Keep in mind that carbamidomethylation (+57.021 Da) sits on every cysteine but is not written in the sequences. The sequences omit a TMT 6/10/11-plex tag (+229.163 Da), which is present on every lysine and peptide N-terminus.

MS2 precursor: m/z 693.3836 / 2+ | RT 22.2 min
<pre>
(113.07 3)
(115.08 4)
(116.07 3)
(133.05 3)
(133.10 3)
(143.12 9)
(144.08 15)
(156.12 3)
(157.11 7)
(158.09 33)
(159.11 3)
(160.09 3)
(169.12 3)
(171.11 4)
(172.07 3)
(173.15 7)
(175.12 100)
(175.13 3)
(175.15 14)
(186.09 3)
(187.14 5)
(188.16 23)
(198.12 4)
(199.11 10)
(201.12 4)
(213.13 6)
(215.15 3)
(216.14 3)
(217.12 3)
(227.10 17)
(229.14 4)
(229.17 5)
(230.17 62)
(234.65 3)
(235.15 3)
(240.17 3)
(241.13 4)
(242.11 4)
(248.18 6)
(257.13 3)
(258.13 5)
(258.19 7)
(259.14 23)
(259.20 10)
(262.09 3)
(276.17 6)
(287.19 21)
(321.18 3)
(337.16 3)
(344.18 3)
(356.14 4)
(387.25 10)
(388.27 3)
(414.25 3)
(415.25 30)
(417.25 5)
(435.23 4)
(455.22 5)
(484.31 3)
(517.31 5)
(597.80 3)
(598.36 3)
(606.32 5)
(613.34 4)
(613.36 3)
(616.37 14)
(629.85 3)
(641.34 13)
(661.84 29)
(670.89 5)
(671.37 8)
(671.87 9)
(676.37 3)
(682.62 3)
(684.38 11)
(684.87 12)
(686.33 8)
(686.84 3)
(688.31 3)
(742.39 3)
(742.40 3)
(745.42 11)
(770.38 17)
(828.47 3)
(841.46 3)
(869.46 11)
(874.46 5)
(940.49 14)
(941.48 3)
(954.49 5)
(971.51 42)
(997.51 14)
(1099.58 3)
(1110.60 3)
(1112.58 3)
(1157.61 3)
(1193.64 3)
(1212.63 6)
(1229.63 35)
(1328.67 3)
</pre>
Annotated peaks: y1 +R = 175.12, y2 +T = 276.17, y5 +AGL = 517.31, y6 +V = 616.37, y7 +E = 745.42, y8 +E = 874.46, y9 +P = 971.51, y10 +Q = 1099.58, b1 +G = 287.19, b2 +Q = 415.25, b4 +PE = 641.34, b5 +E = 770.38, b6 +V = 869.46, b7 +A = 940.49, b8 +G = 997.51, b9 +L = 1110.60, y1-H2O = 157.11, y1-NH3 = 158.09, y2-NH3 = 259.14, y6-H2O = 598.36, y9-NH3 = 954.49, b10-H2O = 1193.64, a1 = 259.20, a2 = 387.25, a3 = 484.31, a6 = 841.46, p-H2O²⁺ = 684.38, p-NH3²⁺ = 684.87, int(VA-CO) = 143.12, int(VA) = 171.11, int(PE-CO) = 199.11, int(PE) = 227.10, int(PEE) = 356.14, whole tag = 230.17
Candidate: GQPEEVAGLTR
ID confidence: 0.99
Modifications: only the fixed ones
Chemical formula: C56[13C]4H101N16[15N]O20
Precursor mass error: +0.9 ppm
Bond coverage: 10 of 10
Observed mass: 1384.753 Da
Termini: one end was not made by the enzyme
Residues whose order the peaks leave open: none

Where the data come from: Recorded for this sample: organism: Haematococcus pluvialis; material: extracellular vesicles from culture medium; treatment: high light (350 µmol/m2/s) and sodium acetate (45 mM) stress; extract: exosome protein extraction kit, tryptic peptides; method: TMT labelling, HPLC fractionation, LC-MS/MS. Digestion of the proteins employed trypsin.